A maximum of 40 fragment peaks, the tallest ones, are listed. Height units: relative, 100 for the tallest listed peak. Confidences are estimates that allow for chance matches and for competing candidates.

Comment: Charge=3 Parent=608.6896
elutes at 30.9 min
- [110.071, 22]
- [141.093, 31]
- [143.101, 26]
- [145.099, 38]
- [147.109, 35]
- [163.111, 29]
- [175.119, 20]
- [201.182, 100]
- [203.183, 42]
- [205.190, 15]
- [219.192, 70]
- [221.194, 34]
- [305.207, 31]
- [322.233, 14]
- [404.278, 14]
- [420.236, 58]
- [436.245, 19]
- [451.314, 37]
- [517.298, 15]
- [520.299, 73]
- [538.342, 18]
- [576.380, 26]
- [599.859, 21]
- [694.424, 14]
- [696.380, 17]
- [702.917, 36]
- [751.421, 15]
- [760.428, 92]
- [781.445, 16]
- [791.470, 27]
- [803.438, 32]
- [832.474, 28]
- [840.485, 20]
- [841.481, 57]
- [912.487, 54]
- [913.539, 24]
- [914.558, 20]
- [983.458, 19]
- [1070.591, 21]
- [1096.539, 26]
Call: [iTRAQ8plex]-DASVTVRPGWK[iTRAQ8plex], probability 90%
Mods: an iTRAQ 8-plex tag on the N-terminus and an iTRAQ 8-plex tag on K11 | Chemical formula: C68[13C]14H134N22[15N]2O22 | Precursor error: -2.5 ppm | Share of listed intensity explained: 21% | Order not shown by the fragments: A2-R7, G9-W10
Peaks accounted for:
* 420.236 = b1+
* 451.314 = y1+
* 517.298 = b7++
* 694.424 = y3+
* 702.917 = y10++
* 760.428 = b5-H2O+
* 791.470 = y4+

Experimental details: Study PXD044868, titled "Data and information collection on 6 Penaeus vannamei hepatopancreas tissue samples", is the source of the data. Organism of origin: Penaeus vannamei. The sample: material: hepatopancreas; treatment: white spot syndrome virus infection; time: 12 h post infection. Protein cleavage by trypsin. MS used: Q Exactive HF.